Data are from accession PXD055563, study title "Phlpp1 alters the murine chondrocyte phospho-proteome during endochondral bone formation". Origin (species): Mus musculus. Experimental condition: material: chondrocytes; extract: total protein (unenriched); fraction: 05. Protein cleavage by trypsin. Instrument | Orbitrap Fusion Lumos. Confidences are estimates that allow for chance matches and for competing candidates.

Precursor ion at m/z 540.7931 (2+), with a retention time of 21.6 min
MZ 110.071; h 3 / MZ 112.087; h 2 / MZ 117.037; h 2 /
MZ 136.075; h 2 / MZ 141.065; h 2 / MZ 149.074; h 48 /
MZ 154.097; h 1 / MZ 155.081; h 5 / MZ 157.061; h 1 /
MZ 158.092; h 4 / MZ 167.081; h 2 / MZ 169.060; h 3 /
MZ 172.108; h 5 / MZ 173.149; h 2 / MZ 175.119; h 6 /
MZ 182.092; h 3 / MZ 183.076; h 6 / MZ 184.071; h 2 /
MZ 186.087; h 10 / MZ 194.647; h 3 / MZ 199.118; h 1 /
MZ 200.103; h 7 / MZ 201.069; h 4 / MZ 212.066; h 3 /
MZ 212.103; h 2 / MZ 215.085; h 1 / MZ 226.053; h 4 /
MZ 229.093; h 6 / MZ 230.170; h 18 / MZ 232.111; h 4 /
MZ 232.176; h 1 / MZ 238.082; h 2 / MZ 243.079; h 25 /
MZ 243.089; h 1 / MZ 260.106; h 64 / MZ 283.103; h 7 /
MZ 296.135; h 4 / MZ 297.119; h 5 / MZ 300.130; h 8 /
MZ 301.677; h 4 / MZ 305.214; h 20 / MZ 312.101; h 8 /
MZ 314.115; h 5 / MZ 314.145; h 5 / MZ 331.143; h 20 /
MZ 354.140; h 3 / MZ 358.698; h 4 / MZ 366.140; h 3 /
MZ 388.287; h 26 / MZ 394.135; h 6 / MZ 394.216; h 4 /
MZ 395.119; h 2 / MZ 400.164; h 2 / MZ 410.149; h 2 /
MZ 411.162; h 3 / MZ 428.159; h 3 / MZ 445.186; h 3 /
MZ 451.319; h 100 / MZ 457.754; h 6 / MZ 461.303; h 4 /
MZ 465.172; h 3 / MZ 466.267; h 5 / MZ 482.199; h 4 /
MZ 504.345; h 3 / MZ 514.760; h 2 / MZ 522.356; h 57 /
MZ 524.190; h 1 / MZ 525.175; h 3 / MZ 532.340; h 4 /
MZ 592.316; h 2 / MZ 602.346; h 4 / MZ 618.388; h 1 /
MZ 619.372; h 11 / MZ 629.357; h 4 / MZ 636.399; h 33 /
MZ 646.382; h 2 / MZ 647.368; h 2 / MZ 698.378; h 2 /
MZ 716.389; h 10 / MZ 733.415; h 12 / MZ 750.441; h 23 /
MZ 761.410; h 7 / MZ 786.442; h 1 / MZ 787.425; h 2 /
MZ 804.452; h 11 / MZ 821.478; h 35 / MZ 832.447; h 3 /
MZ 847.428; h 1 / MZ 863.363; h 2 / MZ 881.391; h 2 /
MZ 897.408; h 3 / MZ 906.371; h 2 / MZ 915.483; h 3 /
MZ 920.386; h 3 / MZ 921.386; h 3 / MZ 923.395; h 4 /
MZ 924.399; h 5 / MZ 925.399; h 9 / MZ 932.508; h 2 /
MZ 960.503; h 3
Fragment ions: 451.319 = y(1) | 522.356 = y(2) | 636.399 = y(3) | 750.441 = y(4) | 821.478 = y(5) | 260.106 = b(2) | 331.143 = b(3) | 445.186 = b(4) | 504.345 = y(2)-H2O | 618.388 = y(3)-H2O | 619.372 = y(3)-NH3 | 733.415 = y(4)-NH3 | 804.452 = y(5)-NH3 | 932.508 = y(6)-NH3 | 243.079 = b(2)-NH3 | 314.115 = b(3)-NH3 | 428.159 = b(4)-NH3 | 232.111 = a(2) | 158.092 = internal AN-CO | 172.108 = internal QA-CO | 186.087 = internal AN | 200.103 = internal QA | 229.093 = internal NN | 300.130 = internal ANN | 314.145 = internal QAN | 305.214 = whole tag
Matches:
1. MQANNAK[TMTpro], 0.98
Molecular formula: C38[13C]7H78N12[15N]2O14S
Monoisotopic mass: 1079.5718 Da
Precursor mass error: -0.2 ppm
Source protein: Large ribosomal subunit protein eL29 (Rpl29, P47915)
Residues: 57-63